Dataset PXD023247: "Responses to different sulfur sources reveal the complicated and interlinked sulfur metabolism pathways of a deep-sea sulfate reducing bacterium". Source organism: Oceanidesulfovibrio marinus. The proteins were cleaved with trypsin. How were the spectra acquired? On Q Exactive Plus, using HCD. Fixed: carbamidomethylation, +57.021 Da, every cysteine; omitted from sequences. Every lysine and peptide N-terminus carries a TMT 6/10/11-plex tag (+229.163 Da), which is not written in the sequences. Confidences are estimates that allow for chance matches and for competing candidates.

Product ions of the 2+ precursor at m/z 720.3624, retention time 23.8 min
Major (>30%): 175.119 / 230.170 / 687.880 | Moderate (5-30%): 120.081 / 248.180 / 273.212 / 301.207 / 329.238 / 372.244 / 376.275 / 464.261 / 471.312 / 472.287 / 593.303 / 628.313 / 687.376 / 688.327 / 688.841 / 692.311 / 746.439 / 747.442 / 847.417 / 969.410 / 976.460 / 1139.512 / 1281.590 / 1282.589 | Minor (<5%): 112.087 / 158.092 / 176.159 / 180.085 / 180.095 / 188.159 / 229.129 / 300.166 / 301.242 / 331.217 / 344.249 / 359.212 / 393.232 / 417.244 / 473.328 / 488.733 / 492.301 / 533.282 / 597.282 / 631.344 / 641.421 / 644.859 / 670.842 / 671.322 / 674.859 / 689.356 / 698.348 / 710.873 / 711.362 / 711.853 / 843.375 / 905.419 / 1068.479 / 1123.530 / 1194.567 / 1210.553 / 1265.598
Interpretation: AAVCTN(+0.98)EFAAR (high)
Modifications: deamidation on N6
Chemical formula: C58[13C]4H99N16[15N]O20S
Matched intensity: 40%
Bonds covered: 9 of 10
Protein's organism: Oceanidesulfovibrio marinus
Neutral mass: 1438.710 Da
Ions assigned: 175.119 y1+ | 464.261 y4+ | 593.303 y5+ | 969.410 y8+ | 1068.479 y9+ | 1139.512 y10+ | 301.207 b1+ | 372.244 b2+ | 471.312 b3+ | 631.344 b4+ | 847.417 b6+ | 976.460 b7+ | 1123.530 b8+ | 1194.567 b9+ | 1265.598 b10+ | 158.092 y1-NH3+ | 229.129 y2-NH3+ | 300.166 y3-NH3+ | 273.212 a1+ | 344.249 a2+ | 711.853 precursor-NH3++ | 112.087 Imm-R-NH3 | 120.081 Imm-F | 230.170 tag ion